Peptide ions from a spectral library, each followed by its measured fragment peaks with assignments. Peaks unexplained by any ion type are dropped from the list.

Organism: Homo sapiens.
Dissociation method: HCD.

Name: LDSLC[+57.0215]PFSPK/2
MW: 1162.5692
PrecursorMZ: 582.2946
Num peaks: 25
120.081 159 imm F
129.102 182 y1-H2O
130.086 111 y1-NH3
133.043 243 imm C(cam)
147.113 239 y1
201.124 498 a2
226.155 89 y2-H2O
229.118 617 b2
244.166 579 y2
245.129 111 int(PF)
298.140 405 b3-H2O
314.150 78 int(PFS-H2O)
316.151 347 b3
331.198 486 y3
332.161 321 int(PFS)
405.160 144 int(C[+57.0215]PF)
478.266 76 y4
492.192 226 int(C[+57.0215]PFS)
557.308 93 y5-H2O
575.319 999 y5
718.325 96 y6-NH3
735.351 595 y6
935.468 388 y8
1032.486 78 y9-H2O
1050.495 307 y9
Probability: 0.99

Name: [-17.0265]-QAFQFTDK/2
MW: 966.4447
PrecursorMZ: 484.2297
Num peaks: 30
74.061 14 imm T
84.045 45 a1
84.081 44 imm K-NH3
101.071 93 imm Q
120.081 999 imm F
129.102 81 y1-H2O
130.086 43 y1-NH3
147.113 129 y1
155.081 94 a2
183.077 79 b2
221.129 24 int(FT-CO)
244.130 13 y2-H2O
249.123 11 int(FT)
262.139 155 y2
276.134 144 int(FQ)
302.149 52 a3
310.655 15 y5-H2O++
330.146 62 b3
345.176 12 y3-H2O
347.171 56 int(AFQ)
363.187 154 y3
384.683 42 y6-NH3++
393.195 24 y6++
458.203 16 b4
492.246 42 y4-H2O
510.256 274 y4
620.298 45 y5-H2O
621.288 200 y5-NH3
638.314 78 y5
785.380 35 y6
Probability: 0.99

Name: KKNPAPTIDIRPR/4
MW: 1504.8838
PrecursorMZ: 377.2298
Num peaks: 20
171.113 75 int(PT-CO)
175.119 45 y1
181.097 46 int(PT-H2O)
199.107 85 int(PT)
226.137 91 b4-NH3++
261.656 65 b5-NH3++
270.169 39 b5++
271.182 582 y4++
272.171 91 y2
427.218 139 int(PTID)
435.763 80 y7++
475.779 74 y8-NH3++
484.288 999 y8++
524.331 62 y4-NH3
541.357 147 y4
639.360 51 y5-NH3
656.386 52 y5
752.444 62 y6-NH3
769.469 48 y6
853.489 51 y7-NH3
Probability: 0.98